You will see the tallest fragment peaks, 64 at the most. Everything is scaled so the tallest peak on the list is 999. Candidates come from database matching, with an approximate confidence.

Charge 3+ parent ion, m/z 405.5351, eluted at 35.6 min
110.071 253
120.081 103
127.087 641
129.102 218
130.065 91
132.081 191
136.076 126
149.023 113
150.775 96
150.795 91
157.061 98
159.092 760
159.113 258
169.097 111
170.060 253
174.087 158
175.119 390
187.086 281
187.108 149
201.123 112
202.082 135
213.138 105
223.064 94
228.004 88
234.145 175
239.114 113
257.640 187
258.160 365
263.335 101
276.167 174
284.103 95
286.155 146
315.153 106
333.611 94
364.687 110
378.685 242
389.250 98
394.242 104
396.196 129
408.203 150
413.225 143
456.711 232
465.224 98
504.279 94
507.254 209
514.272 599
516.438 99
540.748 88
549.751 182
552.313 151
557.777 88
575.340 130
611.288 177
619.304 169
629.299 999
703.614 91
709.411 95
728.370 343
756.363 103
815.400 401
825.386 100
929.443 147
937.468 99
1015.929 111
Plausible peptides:
1. VWNSVDTHTR (very high)
Modifications: none
Mass error: -0.4 ppm
Species: Chlamydomonas reinhardtii
Measured neutral mass: 1213.583 Da
Stretches of unproven order: V1-W2
Peak assignments: 110.071 imm(H), 159.092 imm(W), 159.113 internal SV-CO, 169.097 internal SV-H2O, 174.087 internal NS-CO, 175.119 y1+, 187.108 internal SV, 202.082 internal NS, 239.114 internal TH, 257.640 y4++, 258.160 a2+, 276.167 y2+, 286.155 b2+, 315.153 y5++, 364.687 y6++, 396.196 y3-NH3+, 408.203 y7++, 413.225 y3+, 456.711 y8-NH3++, 465.224 y8++, 514.272 y4+, 549.751 y9-NH3++, 611.288 y5-H2O+, 629.299 y5+, 728.370 y6+, 815.400 y7+, 929.443 y8+

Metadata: Sample origin: Chlamydomonas reinhardtii. Conditions of this sample: material: soluble secretome of mating gametes; extract: SDS-PAGE gel slice, tryptic digest. The protease used was trypsin. The instrument was Orbitrap Fusion.